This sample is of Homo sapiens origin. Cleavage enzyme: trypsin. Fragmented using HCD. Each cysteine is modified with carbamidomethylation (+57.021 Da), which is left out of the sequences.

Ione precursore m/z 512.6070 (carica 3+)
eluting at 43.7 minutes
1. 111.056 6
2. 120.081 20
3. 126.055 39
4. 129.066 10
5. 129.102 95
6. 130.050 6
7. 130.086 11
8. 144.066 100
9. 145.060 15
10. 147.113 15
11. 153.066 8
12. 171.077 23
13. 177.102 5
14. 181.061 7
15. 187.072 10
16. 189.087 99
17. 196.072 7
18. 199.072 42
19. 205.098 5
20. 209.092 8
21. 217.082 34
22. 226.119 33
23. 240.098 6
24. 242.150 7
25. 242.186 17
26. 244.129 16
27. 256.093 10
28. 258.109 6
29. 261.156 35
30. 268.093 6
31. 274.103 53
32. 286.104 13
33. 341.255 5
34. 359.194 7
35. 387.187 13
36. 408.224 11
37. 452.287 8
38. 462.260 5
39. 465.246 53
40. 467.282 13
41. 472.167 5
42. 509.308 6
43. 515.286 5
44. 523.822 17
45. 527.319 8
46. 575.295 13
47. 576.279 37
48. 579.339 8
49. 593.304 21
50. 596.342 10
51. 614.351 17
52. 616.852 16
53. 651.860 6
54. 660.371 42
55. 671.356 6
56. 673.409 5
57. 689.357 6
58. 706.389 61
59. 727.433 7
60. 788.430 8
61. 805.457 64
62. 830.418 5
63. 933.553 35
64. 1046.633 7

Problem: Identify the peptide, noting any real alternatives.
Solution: DTSGEIKVLQGFNK
Confidence in the match: secure
Runners-up: -

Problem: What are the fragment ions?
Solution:
m/z 120.08: imm(F)
m/z 129.10: y1-H2O+
m/z 130.09: y1-NH3+
m/z 145.06: SG internal
m/z 147.11: y1+
m/z 177.10: GF-CO internal
m/z 187.07: GE internal
m/z 189.09: a2+
m/z 199.07: b2-H2O+
m/z 205.10: GF internal
m/z 217.08: b2+
m/z 242.15: LQ internal
m/z 242.19: IK internal
m/z 244.13: y2-NH3+
m/z 256.09: SGE-H2O internal
m/z 261.16: y2+
m/z 274.10: SGE internal
m/z 286.10: b3-H2O+
m/z 341.26: IKV internal
m/z 387.19: SGEI internal
m/z 408.22: y3+
m/z 465.25: y4+
m/z 467.28: y8++
m/z 472.17: b5-H2O+
m/z 523.82: y9++
m/z 576.28: y5-NH3+
m/z 579.34: y10-H2O++
m/z 593.30: y5+
m/z 616.85: y11++
m/z 651.86: y12-NH3++
m/z 660.37: y12++
m/z 689.36: y6-NH3+
m/z 706.39: y6+
m/z 788.43: y7-NH3+
m/z 805.46: y7+
m/z 830.42: b8+
m/z 933.55: y8+
m/z 1046.63: y9+

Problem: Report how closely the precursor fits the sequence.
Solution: The error is 0.0 ppm relative to the theoretical m/z of 512.6070.

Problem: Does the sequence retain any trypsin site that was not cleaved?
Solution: The number of missed sites is 1: after K7.

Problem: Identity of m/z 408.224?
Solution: The ion observed at m/z 408.224 is y3+. It represents the last 3 residues (FNK), charge 1+.

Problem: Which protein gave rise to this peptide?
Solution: Golgi-associated PDZ and coiled-coil motif-containing protein (GOPC, Q9HD26), residues 410 to 423.